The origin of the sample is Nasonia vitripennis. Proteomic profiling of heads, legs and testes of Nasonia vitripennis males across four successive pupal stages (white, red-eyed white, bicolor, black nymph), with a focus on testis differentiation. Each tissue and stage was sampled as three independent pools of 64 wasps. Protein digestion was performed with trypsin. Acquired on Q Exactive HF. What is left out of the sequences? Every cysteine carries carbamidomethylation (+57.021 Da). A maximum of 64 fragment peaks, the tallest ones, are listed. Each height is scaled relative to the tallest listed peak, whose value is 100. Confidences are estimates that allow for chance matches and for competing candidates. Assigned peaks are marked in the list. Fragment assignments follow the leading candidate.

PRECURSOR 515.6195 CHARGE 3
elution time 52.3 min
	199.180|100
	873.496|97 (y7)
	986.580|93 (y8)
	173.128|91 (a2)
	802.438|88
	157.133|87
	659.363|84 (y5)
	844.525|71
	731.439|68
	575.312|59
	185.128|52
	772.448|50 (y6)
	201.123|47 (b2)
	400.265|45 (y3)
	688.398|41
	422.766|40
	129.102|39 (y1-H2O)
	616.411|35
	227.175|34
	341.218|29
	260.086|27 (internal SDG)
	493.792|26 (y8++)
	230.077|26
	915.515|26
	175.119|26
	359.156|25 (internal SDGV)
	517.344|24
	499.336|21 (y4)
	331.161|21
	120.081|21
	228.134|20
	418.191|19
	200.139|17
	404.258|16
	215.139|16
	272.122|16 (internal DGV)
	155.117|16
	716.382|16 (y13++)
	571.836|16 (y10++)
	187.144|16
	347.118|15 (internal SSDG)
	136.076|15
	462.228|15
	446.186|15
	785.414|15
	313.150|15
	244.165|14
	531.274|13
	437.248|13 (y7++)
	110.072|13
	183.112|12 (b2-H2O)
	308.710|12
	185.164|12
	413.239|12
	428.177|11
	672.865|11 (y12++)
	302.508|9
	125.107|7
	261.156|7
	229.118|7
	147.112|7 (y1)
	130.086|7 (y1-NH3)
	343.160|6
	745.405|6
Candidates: {"LSSDGVLTICVPRK": "99%"}
Mods: only the fixed ones
Elemental formula: C66H117N19O21S
Calculated monoisotopic mass: 1543.8392 Da
Share of listed intensity explained: 39%
Bond coverage: 10 of 13
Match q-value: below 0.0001
Residues the ladder does not order: S3-D4, G5-V6, P12-R13
Likely also present: AIIDVLTKR [z=2] - 175.119 y1, 185.128 b2, 404.258 y3, 413.239 b4, 517.344 y4, 616.411 y5, 731.439 y6, 844.525 y7